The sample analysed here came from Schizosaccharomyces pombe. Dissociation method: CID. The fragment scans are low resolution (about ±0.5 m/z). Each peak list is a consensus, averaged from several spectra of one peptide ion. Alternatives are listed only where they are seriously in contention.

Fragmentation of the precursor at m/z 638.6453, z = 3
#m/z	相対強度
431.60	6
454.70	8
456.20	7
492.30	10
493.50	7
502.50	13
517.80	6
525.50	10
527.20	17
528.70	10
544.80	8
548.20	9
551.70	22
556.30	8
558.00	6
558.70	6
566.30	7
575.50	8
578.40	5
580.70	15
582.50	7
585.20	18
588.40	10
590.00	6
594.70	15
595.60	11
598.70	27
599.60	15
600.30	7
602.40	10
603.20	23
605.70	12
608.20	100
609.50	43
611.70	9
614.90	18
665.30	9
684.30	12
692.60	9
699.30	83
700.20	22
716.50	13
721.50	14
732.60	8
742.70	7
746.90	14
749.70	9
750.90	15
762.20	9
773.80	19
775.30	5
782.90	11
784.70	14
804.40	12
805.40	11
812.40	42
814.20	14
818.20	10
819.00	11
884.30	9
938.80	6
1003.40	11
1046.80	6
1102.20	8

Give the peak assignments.
y_4 585.20, y_6 +GG 699.30, y_7 +L 812.40, y_8^2 +V 456.20, y_10^2 +YL 594.70, b_9 1003.40, b_9^2 502.50, b_10^2 +V 551.70, b_11^2 +L 608.20, b_13^2 +GG 665.30, b_14^2 +Y 746.90, b_15^2 +D 804.40, b_16^2 +C[Carbamidomethyl] 884.30, y_6 M+1 700.20

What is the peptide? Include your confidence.
YQGHIGAYLVLGGYDC[Carbamidomethyl]K
Est. probability: 0.99
Other candidates: none

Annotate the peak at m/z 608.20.
That peak, m/z 608.20, is b_11^2: the first 11 residues (YQGHIGAYLVL), charge 2+.